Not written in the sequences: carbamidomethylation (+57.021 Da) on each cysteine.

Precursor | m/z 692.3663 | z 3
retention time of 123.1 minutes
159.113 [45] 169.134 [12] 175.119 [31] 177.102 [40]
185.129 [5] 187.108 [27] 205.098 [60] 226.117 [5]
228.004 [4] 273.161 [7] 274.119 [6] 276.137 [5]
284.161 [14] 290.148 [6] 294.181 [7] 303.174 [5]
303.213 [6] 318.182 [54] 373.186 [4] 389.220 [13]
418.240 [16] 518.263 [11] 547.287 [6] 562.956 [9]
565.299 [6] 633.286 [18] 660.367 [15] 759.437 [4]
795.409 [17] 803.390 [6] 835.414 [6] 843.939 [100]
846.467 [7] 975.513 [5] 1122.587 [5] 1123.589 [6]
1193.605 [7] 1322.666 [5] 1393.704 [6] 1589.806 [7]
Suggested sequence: GFLAPPVAEAFESVIEDRK [99%]
Error: +1.7 ppm | Matched intensity: 77% | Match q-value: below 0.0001 | Protein: Import inner membrane translocase, subunit Tim44 (Pden_2786, A1B5S6) | Location: 115-133 | Species: Paracoccus denitrificans
Fragment assignments: 159.11 [internal-SV-CO]; 177.10 [a(2)+]; 185.13 [internal-LA]; 187.11 [internal-SV]; 205.10 [b(2)+]; 294.18 [internal-PPV]; 303.21 [y(2)+]; 318.18 [b(3)+]; 389.22 [b(4)+]; 418.24 [y(3)+]; 547.29 [y(4)+]; 565.30 [internal-PPVAEA]; 660.37 [y(5)+]; 759.44 [y(6)+]; 795.41 [y(14)++]; 835.41 [y(15)-NH3++]; 843.94 [y(15)++]; 846.47 [y(7)+]; 975.51 [y(8)+]; 1122.59 [y(9)+]; 1123.59 [y(9)+ isotope]; 1193.61 [y(10)+]; 1322.67 [y(11)+]; 1393.70 [y(12)+]; 1589.81 [y(14)+]

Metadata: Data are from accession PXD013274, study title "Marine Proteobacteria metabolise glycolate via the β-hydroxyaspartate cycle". Biological source: Paracoccus denitrificans PD1222. The sample: strain: PD1222; material: cells; time: mid-exponential phase; extract: SDS lysate, tryptic peptides (SP3). The digest was prepared with trypsin. The measurements were made on Q Exactive.